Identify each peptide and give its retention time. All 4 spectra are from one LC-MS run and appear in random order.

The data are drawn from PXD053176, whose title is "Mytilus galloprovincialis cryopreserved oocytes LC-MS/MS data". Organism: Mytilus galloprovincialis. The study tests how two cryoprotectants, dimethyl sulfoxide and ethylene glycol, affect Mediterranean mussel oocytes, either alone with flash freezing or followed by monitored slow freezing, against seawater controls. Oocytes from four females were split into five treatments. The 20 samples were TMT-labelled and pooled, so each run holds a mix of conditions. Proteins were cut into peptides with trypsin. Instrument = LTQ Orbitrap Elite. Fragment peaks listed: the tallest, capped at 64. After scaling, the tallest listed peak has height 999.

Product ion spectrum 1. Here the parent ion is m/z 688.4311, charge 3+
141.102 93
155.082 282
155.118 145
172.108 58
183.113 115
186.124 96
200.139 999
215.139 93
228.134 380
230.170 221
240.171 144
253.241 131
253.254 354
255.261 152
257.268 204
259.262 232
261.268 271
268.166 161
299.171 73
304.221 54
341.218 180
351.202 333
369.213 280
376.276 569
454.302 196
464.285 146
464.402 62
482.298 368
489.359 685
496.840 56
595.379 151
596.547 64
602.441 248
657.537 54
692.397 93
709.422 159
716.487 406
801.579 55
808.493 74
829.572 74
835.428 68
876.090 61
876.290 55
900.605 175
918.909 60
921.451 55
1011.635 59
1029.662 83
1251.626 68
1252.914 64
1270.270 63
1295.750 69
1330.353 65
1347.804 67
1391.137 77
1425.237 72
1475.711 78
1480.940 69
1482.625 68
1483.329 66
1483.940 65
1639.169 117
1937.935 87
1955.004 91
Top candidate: NIPGITLINVQALNLLK(tmt) (high, 99%)
Peak identities:
| m/z | ion |
|---|---|
| 200.139 | a2 |
| 228.134 | b2 |
| 230.170 | intact tag |
| 268.166 | IPG internal |
| 299.171 | VQA internal |
| 341.218 | LIN internal |
| 369.213 | PGIT internal |
| 376.276 | y1 |
| 454.302 | LNLL internal |
| 482.298 | PGITL internal |
| 489.359 | y2 |
| 595.379 | PGITLI internal |
| 602.441 | y3 |
| 692.397 | b7-NH3 |
| 709.422 | b7 |
| 716.487 | y4 |
| 829.572 | y5 |
| 900.605 | y6 |
| 1011.635 | y7-NH3 |
| 1347.804 | b13 |
RT (min): 194.5

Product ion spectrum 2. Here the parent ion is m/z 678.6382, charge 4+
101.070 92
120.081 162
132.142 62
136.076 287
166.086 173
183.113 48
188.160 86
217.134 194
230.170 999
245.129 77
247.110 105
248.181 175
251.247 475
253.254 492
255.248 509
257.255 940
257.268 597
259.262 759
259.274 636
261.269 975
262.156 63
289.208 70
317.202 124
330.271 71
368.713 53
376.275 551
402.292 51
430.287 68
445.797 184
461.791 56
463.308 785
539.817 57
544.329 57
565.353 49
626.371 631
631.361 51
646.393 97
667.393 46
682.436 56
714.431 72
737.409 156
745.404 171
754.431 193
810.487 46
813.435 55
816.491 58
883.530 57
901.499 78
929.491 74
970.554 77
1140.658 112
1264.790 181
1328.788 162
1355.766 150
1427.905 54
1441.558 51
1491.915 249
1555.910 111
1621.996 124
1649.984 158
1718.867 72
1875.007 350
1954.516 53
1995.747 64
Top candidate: VM(ox)VLRDQIK(tmt)VQASPFQYSK(tmt) (high, 99%)
Peak identities:
| m/z | ion |
|---|---|
| 101.070 | imm(Q) |
| 120.081 | imm(F) |
| 136.076 | imm(Y) |
| 183.113 | b2-CH4SO |
| 230.170 | intact tag |
| 247.110 | b2 |
| 368.713 | y4-H2O++ |
| 376.275 | y1 |
| 463.308 | y2 |
| 626.371 | y3 |
| 714.431 | b10++ |
| 737.409 | y4-NH3 |
| 754.431 | y4 |
| 901.499 | y5 |
| 970.554 | b15-H2O++ |
| 1264.790 | b9-CH4SO |
| 1328.788 | b9 |
| 1491.915 | b11-CH4SO |
| 1555.910 | b11 |
| 1649.984 | b13-CH4SO |
RT (min): 91.9

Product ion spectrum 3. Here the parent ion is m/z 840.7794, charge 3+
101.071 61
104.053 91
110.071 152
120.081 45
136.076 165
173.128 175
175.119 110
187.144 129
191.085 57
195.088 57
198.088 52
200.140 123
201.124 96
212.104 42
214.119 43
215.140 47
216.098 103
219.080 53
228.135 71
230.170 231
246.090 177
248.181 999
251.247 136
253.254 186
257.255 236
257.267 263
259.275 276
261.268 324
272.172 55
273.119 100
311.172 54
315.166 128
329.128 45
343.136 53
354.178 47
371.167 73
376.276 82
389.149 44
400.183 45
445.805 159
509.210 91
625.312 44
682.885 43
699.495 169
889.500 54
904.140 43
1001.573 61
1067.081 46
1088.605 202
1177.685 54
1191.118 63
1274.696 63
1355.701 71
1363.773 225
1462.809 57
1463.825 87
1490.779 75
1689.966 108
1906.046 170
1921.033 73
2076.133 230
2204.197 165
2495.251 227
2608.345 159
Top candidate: MNAGAGLESNLVWSQK(tmt)SFVPR (high, 99%)
Peak identities:
| m/z | ion |
|---|---|
| 101.071 | imm(Q) |
| 104.053 | imm(M) |
| 120.081 | imm(F) |
| 175.119 | y1 |
| 230.170 | intact tag |
| 246.090 | b2 |
| 272.172 | y2 |
| 1177.685 | y8 |
| 1363.773 | y9 |
| 1689.966 | y12 |
| 1906.046 | y14 |
| 2076.133 | y16 |
| 2204.197 | y18 |
RT (min): 132.6

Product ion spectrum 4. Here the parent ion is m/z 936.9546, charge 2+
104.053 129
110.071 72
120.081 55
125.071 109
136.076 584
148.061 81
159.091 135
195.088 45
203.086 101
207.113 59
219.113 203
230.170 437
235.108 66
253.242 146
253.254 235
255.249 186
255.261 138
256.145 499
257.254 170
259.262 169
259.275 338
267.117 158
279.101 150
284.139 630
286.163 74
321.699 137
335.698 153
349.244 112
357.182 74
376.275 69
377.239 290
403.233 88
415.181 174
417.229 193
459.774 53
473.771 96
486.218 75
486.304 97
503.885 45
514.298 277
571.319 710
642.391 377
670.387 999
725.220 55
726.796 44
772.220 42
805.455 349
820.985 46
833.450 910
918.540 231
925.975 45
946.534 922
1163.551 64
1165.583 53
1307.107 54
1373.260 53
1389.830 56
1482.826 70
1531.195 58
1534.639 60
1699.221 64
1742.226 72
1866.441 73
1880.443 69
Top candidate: (tmt)-FHGVYLPWMAYME (high, 99%)
Peak identities:
| m/z | ion |
|---|---|
| 104.053 | imm(M) |
| 110.071 | imm(H) |
| 120.081 | imm(F) |
| 136.076 | imm(Y) |
| 148.061 | y1 |
| 159.091 | imm(W) |
| 195.088 | HG internal |
| 203.086 | MA internal |
| 207.113 | AY-CO internal |
| 230.170 | intact tag |
| 235.108 | AY internal |
| 256.145 | PW-CO internal |
| 279.101 | y2 |
| 284.139 | PW internal |
| 349.244 | a1 |
| 377.239 | b1 |
| 415.181 | PWM internal |
| 473.771 | b6++ |
| 486.218 | PWMA internal |
| 486.304 | a2 |
| 514.298 | b2 |
| 571.319 | b3 |
| 642.391 | a4 |
| 670.387 | b4 |
| 805.455 | a5 |
| 833.450 | b5 |
| 918.540 | a6 |
| 946.534 | b6 |
RT (min): 193.9